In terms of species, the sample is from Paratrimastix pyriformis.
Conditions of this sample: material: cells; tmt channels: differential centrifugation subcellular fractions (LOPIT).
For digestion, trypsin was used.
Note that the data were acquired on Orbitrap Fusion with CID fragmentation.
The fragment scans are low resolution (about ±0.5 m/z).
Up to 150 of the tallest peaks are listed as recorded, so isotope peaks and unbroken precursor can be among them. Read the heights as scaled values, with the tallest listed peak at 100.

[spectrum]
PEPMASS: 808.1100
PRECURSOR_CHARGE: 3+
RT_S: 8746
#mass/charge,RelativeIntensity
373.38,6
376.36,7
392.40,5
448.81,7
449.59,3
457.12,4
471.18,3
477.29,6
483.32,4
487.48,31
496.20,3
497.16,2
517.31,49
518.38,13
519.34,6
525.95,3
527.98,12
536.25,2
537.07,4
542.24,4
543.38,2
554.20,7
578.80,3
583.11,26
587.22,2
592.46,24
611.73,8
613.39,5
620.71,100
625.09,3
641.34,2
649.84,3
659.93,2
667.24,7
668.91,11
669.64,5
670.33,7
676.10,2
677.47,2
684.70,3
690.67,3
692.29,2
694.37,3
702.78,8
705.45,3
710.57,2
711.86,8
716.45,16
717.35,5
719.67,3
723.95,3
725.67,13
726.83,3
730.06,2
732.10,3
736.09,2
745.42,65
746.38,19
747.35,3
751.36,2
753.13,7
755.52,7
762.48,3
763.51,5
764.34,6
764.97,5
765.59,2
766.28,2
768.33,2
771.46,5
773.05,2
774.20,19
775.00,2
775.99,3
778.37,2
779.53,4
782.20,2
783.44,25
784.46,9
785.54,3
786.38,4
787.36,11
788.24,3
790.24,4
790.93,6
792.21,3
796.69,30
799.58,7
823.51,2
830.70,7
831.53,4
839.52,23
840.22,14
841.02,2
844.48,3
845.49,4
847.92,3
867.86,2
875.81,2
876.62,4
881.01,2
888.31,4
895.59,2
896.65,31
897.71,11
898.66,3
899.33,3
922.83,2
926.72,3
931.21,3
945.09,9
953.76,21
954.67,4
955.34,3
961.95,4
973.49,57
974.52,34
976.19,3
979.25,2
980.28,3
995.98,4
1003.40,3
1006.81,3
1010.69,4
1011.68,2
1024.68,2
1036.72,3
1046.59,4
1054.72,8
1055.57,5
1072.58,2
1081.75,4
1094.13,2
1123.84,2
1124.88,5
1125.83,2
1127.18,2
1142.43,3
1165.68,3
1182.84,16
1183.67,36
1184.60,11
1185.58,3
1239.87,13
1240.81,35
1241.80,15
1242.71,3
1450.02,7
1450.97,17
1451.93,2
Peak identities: y9++ at 487.48, y5+ at 517.31, y5+ iso1 at 518.38, b10++ at 527.98, b11-H2O++ at 583.11, b5+ at 613.39, b12++ or y12++ at 620.71, b13++ at 668.91, b14-H2O++ at 716.45, b14++ at 725.67, y7+ at 745.42, y7+ iso1 at 746.38, b15++ at 774.20, b7+ at 783.44, b7+ iso1 at 784.46, b16++ at 839.52, b8+ at 896.65, b8+ iso1 at 897.71, b9+ or b18++ at 953.76, y9+ at 973.49, y9+ iso1 at 974.52, b10+ at 1054.72, b10+ iso1 at 1055.57, b11+ at 1182.84, y11+ at 1183.67, y11+ iso1 at 1184.60, b12+ at 1239.87, y12+ at 1240.81, y12+ iso1 at 1241.80, b14+ at 1450.02
Putative peptide: [+229.1629]-LGAAAGLLGTQGPLPMPMPSASR
Estimated confidence: 99%
Runners-up: n/a
Modified residues: a TMT 6/10/11-plex tag on the N-terminus | Chemical formula: C103[13C]4H181N28[15N]O30S2 | Mass error: +0.3 ppm | Intensity explained: 59% | Cleavages seen: 11 of 22 | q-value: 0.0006 | Protein match: SH3 domain-containing protein (PAPYR_3065, A0ABQ8UNQ7) | Location: 129-151 | Protein's organism: Paratrimastix pyriformis | Precursor neutral mass: 2421.308 Da | Residues the ladder does not order: L1-A5, G6-L7, G9-T10, P17-M18, P19-R23